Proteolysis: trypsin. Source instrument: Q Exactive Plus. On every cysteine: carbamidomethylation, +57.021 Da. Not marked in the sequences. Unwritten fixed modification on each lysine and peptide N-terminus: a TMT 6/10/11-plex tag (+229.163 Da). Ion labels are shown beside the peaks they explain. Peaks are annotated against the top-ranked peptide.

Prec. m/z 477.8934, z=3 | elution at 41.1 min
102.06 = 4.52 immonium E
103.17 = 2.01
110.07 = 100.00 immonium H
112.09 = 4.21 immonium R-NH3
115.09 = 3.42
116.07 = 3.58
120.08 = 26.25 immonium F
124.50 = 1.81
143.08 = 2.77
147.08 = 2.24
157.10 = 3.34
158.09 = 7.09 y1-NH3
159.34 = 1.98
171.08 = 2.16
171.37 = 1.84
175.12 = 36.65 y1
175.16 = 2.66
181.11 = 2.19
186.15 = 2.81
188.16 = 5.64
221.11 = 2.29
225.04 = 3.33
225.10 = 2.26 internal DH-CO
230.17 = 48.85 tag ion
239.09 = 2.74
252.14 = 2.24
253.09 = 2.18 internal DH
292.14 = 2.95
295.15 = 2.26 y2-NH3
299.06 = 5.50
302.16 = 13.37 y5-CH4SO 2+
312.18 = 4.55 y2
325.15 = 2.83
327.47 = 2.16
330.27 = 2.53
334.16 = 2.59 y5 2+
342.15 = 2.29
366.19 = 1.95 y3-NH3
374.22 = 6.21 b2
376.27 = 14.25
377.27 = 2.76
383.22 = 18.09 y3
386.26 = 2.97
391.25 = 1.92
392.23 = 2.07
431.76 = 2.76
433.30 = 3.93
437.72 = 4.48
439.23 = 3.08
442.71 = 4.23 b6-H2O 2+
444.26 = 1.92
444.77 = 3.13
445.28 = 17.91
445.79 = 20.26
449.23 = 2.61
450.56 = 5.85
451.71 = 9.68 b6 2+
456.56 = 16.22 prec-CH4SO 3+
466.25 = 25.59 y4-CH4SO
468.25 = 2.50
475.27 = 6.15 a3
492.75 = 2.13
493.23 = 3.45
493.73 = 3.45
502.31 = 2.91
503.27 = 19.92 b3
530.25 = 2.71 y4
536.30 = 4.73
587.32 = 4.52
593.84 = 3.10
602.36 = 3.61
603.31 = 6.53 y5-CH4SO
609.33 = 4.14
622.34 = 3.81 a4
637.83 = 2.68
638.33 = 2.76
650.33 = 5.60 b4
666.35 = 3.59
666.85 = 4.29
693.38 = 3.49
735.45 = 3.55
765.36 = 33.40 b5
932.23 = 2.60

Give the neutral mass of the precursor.
In daltons, 1430.658, from (m/z − 1.00728) × 3.

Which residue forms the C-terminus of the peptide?
R, arginine.

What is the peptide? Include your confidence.
GSEFDHM(ox)AHR [0.99]

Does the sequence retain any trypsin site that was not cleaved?
It has none.

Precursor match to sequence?
Error +1.4 ppm vs. calculated m/z 477.8927.

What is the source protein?
Secretogranin-1 (SHLD1, A0A8C0QEE4), residues 509 to 518; it is shared, with other genes numbering 1.

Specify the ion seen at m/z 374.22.
The ion b2 accounts for m/z 374.22: the first 2 residues (GS), charge 1+.